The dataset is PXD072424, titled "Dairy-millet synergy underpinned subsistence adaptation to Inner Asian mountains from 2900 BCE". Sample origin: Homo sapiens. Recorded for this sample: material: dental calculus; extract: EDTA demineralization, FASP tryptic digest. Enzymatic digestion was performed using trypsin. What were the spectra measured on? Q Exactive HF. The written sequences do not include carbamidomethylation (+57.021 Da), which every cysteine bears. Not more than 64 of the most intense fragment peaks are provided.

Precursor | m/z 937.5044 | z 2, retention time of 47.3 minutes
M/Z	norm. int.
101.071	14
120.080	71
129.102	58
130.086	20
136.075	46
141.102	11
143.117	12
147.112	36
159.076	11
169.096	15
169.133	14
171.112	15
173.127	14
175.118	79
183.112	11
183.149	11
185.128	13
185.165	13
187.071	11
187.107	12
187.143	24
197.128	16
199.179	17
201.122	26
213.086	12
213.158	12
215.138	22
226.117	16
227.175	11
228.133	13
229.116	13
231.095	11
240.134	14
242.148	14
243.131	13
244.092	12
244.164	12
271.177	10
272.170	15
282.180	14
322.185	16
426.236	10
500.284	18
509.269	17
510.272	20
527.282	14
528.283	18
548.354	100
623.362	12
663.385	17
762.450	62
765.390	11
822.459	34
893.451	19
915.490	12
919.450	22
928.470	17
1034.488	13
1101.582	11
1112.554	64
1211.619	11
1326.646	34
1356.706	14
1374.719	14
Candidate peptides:
* TELRPGETLN[+0.9840]VN[+0.9840]FLLR [85%]
Molecular formula: C83H136N22O27
Monoisotopic mass: 1872.9945 Da
Mass error: -0.1 ppm
Matched intensity: 53%
Backbone bonds with an ion: 6 of 15
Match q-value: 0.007
Species: Homo sapiens
Measured neutral mass: 1872.994 Da
Ions assigned: 548.354 y4, 175.118 y1, 120.080 imm(F), 1112.554 b10, 762.450 y6, 1326.646 b12, 822.459 y14 2+, 201.122 internal LN[+0.9840]-CO, 187.143 internal TL-CO, 215.138 internal TL, 500.284 b4, 663.385 y5, 199.179 internal LL-CO, 197.128 internal TL-H2O, 1356.706 y12-H2O, 1374.719 y12, 243.131 internal EL, 229.116 internal LN[+0.9840], 213.086 b2-H2O, 231.095 b2, 1211.619 b11, 765.390 b7-H2O, 227.175 internal LL, 187.071 internal GE, 159.076 internal GE-CO, 271.177 y2-NH3